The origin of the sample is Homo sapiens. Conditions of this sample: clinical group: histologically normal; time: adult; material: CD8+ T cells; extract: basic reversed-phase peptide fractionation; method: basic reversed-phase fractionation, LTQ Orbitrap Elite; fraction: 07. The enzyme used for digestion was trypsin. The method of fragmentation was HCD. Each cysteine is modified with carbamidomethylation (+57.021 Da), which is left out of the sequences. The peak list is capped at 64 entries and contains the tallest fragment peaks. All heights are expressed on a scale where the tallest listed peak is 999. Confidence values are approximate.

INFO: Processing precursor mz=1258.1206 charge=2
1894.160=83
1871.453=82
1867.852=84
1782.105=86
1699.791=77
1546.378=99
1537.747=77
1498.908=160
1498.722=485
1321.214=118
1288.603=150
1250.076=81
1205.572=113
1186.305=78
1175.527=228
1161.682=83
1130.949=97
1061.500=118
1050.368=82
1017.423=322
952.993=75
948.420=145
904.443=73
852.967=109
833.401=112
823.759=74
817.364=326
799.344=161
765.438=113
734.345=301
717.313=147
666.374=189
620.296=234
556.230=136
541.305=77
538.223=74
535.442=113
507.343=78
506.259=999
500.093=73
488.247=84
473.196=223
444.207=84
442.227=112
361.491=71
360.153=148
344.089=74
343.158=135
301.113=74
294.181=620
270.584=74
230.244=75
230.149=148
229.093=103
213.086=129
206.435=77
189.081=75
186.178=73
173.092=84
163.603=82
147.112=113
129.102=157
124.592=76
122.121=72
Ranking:
- TADNATKN(deam)AEPLINLDVNNPDFK - very likely, 90%
Modifications: deamidation on N8
Elemental formula: C108H171N29O40
Intensity explained: 48%
Taxon: Homo sapiens
Peak identities:
129.10: y1-H2O
147.11: y1
173.09: b2
294.18: y2
301.11: internal ADN
343.16: internal NLD
360.15: internal PDF
442.23: internal NLDV
444.21: internal KN(deam)AE
473.20: b5
488.25: y4-H2O
506.26: y4
556.23: b6-H2O
620.30: y5
666.37: internal PLINLD
717.31: y6-NH3
734.35: y6
799.34: b8-H2O
817.36: b8
833.40: y7